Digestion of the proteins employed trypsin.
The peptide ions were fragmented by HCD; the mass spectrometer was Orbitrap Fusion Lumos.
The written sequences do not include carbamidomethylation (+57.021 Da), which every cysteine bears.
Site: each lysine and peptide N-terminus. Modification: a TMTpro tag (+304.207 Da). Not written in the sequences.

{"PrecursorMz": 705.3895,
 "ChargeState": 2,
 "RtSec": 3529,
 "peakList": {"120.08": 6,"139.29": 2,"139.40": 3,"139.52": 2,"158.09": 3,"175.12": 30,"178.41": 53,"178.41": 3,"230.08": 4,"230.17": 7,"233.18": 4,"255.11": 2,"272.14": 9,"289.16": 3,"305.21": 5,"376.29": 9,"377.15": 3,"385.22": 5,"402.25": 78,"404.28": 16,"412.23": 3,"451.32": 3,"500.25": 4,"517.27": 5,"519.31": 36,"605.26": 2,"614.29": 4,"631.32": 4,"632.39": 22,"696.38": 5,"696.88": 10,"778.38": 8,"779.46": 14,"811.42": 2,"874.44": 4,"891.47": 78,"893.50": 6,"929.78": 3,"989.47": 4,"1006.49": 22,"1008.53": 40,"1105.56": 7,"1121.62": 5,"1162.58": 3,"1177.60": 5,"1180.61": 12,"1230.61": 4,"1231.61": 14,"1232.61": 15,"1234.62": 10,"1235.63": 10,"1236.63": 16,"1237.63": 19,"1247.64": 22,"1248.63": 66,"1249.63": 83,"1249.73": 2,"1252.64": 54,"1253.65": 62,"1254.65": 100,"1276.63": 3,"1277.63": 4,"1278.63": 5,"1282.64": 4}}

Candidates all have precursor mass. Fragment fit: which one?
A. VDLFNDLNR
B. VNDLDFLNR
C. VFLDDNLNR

Pick A, VDLFNDLNR. Matched b and y ions by option: 15 for A, 7 for B and 9 for C.

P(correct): 99%
Explained peaks: 175.12 is y1; 289.16 is y2; 402.25 is y3; 517.27 is y4; 631.32 is y5; 778.38 is y6; 891.47 is y7; 1006.49 is y8; 404.28 is b1; 519.31 is b2; 632.39 is b3; 779.46 is b4; 893.50 is b5; 1008.53 is b6; 1121.62 is b7; 158.09 is y1-NH3; 272.14 is y2-NH3; 385.22 is y3-NH3; 500.25 is y4-NH3; 614.29 is y5-NH3; 874.44 is y7-NH3; 989.47 is y8-NH3; 376.29 is a1; 696.38 is precursor-H2O^2; 696.88 is precursor-NH3^2; 230.08 is int ND; 377.15 is int FND; 120.08 is imm(F); 305.21 is cleaved tag